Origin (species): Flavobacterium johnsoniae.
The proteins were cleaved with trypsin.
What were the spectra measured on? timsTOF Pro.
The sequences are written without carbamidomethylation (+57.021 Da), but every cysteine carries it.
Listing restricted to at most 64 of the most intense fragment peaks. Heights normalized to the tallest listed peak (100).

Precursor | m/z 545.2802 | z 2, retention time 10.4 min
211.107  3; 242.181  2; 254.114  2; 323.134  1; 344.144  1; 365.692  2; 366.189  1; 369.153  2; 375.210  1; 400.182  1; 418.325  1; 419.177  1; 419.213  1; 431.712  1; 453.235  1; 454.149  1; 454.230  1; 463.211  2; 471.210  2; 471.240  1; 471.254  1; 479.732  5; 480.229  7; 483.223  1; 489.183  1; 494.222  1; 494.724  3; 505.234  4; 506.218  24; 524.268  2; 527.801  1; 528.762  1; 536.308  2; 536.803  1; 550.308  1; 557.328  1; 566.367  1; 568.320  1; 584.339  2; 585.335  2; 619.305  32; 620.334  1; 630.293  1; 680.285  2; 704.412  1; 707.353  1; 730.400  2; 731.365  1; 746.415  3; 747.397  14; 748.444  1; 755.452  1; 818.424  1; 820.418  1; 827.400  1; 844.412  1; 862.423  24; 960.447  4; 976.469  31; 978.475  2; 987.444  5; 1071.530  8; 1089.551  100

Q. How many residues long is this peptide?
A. Number of residues: 9.

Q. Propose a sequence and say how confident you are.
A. INDKLSQ[+0.9840]DR
ID confidence: good
Lower-ranked matches: -

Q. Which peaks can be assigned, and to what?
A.
- 211.11: b2-NH3
- 365.69: y6-NH3(2+)
- 431.71: y7(2+)
- 454.23: b4-NH3
- 471.25: b4
- 479.73: y8-H2O(2+)
- 480.23: y8-NH3(2+)
- 506.22: y4
- 584.34: b5
- 619.31: y5
- 747.40: y6
- 844.41: y7-H2O
- 862.42: y7
- 976.47: y8
- 1089.55: p

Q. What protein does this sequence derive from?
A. Thrombospondin type 3 repeat-containing protein (SAMN05444388_109118, A0A1M5S404), residues 422 to 430 (not unique: other genes encoding it, 1).

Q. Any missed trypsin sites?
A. The missed-cleavage count is 1, with no cut after K4.

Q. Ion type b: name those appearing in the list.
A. b4 and b5.